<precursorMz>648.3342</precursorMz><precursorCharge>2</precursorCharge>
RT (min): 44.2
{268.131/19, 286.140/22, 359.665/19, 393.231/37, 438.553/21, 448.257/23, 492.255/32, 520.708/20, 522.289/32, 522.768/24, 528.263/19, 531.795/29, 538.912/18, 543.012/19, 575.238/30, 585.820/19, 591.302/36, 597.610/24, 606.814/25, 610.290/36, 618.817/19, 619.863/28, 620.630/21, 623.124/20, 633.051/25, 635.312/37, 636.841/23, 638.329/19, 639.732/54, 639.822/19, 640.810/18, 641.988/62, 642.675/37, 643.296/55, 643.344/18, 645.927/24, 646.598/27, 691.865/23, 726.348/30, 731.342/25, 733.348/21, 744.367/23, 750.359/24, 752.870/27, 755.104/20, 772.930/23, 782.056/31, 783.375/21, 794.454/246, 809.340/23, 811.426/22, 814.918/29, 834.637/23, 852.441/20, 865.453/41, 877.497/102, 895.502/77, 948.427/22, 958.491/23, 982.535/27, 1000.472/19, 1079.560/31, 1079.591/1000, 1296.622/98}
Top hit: SEPSTPVFLYR
Assignment confidence: 95%
Share of listed intensity explained: 50%
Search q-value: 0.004
Protein match: Butyrophilin like 2 (BTNL2, F6RVV2)
Observed mass: 1294.654 Da
Stretches of unproven order: S1-E2, P6-L9, Y10-R11
Peaks accounted for:
y6: 794.454
y7: 895.502
y7^2: 448.257
y8: 982.535
y9: 1079.591
b9: 958.491
y7-H2O: 877.497
a3: 286.140
precursor-NH3^2: 639.822

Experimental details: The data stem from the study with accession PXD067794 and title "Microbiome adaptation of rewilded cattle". The specimen is from Bos taurus. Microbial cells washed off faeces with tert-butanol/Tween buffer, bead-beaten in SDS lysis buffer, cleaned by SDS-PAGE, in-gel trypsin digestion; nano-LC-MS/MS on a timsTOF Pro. The proteins had been digested by trypsin. The mass spectrometer was timsTOF Pro.